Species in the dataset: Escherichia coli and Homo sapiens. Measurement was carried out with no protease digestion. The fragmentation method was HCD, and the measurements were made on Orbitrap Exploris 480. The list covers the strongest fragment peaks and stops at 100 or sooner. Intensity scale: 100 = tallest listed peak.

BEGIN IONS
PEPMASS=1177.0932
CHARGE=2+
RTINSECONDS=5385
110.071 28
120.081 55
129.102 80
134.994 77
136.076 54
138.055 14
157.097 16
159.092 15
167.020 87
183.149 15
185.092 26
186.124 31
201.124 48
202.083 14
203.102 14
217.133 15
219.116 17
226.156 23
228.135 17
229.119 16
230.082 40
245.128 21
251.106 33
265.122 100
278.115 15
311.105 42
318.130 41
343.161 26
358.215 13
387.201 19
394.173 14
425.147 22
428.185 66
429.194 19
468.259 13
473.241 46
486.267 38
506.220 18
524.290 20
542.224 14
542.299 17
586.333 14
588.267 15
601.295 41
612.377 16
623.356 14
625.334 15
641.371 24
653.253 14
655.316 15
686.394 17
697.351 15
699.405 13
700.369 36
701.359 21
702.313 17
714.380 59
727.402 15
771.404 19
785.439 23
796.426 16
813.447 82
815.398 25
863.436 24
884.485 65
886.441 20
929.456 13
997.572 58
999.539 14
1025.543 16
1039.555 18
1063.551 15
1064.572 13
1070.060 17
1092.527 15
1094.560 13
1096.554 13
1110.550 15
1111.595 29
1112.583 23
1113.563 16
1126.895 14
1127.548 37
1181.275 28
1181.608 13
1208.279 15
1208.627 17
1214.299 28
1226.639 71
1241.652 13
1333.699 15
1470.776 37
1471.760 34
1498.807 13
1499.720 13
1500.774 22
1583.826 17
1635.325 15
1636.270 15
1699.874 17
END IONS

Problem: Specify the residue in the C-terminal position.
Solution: Valine, i.e. V.

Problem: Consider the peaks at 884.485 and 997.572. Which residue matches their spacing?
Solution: The spacing comes out at 113.087. That corresponds to leucine or isoleucine (L/I), residue mass 113.084.

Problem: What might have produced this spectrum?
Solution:
1. NSGKVDIVAINDPFIDLNYM(ox)V 0.99

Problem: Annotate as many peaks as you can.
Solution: 265.122 -> y2, 813.447 -> b8, 1226.639 -> b12, 428.185 -> y3, 884.485 -> b9, 714.380 -> b7, 997.572 -> b10, 120.081 -> immonium F, 136.076 -> immonium Y, 201.124 -> y2-CH4SO, 473.241 -> int DPFI, 601.295 -> b6, 486.267 -> b5, 1470.776 -> b14, 1127.548 -> y9, 700.369 -> int PFIDLN, 343.161 -> int IND, 425.147 -> int NYM(ox), 387.201 -> b4, 1583.826 -> b15, 1208.627 -> b12-H2O, 796.426 -> b8-NH3, 655.316 -> y5, 1063.551 -> y9-CH4SO, 697.351 -> b7-NH3, 542.224 -> y4, 202.083 -> b2, 468.259 -> b5-H2O, 358.215 -> int PFI